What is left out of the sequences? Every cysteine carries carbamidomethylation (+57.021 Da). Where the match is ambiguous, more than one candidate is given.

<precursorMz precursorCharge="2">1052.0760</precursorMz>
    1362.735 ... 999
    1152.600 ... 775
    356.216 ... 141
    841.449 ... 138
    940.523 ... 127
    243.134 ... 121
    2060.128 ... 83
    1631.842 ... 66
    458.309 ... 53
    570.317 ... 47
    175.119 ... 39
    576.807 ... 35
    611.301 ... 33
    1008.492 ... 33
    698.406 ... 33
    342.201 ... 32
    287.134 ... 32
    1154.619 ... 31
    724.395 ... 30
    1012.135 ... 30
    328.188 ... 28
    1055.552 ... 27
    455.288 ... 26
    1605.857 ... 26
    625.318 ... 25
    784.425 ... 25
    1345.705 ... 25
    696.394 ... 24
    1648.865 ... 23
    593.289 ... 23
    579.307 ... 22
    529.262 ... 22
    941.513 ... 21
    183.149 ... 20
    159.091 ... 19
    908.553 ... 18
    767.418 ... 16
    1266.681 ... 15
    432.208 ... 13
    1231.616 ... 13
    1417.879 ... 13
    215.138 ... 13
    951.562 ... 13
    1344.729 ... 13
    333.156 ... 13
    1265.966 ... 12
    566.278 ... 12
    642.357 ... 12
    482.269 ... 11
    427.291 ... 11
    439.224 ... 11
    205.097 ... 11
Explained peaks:
m/z 175.119: y1
m/z 215.138: a2
m/z 243.134: b2
m/z 287.134: DK[Carbamyl] internal
m/z 328.188: LVD internal
m/z 342.201: ELV internal
m/z 356.216: b3
m/z 427.291: a4
m/z 455.288: b4
m/z 458.309: y4
m/z 570.317: b5
m/z 576.807: y11^2
m/z 724.395: b6-NH3
m/z 767.418: y14^2
m/z 784.425: y7
m/z 841.449: y8
m/z 940.523: y9
m/z 951.562: b8
m/z 1055.552: y10
m/z 1152.600: y11
m/z 1344.729: y13-H2O
m/z 1345.705: y13-NH3
m/z 1362.735: y13
m/z 1631.842: y15-NH3
m/z 1648.865: y15
Top hit: IELVDK[Carbamyl]PIPDVGPNDALVR (90%)
Error: +0.1 ppm
Explained intensity: 83%
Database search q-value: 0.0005
Neutral mass: 2102.137 Da
Order not fixed by the main ion series: I1-E2, P7-I8, P13-D15, A16-V18

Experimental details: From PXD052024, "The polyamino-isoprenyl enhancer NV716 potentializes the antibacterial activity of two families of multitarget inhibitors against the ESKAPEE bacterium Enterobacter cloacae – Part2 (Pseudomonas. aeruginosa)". The sample analysed here came from Pseudomonas aeruginosa BWHPSA046. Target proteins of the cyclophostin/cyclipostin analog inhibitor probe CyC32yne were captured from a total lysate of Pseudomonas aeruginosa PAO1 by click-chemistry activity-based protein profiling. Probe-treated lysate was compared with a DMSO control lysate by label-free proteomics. Recorded for this sample: strain: PAO1; material: total cell lysate; extract: streptavidin enrichment of desthiobiotin-clicked proteins. Digestion: trypsin. For these measurements the instrument was Q Exactive Plus. Fragments with a clear isotope pattern were recalculated as singly charged ions.